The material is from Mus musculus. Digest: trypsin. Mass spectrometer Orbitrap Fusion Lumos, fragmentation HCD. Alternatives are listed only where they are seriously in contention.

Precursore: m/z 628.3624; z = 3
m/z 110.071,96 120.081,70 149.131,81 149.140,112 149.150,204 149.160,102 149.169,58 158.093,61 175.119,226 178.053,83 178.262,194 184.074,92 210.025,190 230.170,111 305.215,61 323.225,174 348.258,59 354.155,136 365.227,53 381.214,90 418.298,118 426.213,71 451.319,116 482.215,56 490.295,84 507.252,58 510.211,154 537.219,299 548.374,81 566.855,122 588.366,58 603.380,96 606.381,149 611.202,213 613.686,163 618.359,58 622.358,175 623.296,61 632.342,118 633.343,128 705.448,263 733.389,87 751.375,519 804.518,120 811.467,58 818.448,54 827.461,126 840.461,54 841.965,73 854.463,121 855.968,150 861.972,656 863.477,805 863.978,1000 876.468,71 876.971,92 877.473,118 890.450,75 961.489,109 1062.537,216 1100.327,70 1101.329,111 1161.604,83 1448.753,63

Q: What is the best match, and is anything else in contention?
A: [TMTpro]-LTSVVTARPFGTSSR (confidence 0.99)

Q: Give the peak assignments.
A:
m/z 751.375: y7
m/z 705.448: b4
m/z 175.119: y1
m/z 1062.537: y10-NH3
m/z 622.358: prec-H2O+++
m/z 606.381: b3
m/z 566.855: b8++
m/z 804.518: b5
m/z 418.298: b1
m/z 961.489: y9-NH3
m/z 733.389: y14++
m/z 1161.604: y11-NH3
m/z 890.450: y8-NH3
m/z 120.081: imm. F
m/z 1448.753: y14-NH3
m/z 305.215: tag ion
m/z 158.093: y1-NH3
m/z 588.366: b3-H2O
m/z 507.252: y5
m/z 811.467: b13++

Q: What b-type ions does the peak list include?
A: b1, b3, b4, b5, b8 and b13.

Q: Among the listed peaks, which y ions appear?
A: y1, y5, y7 and y14.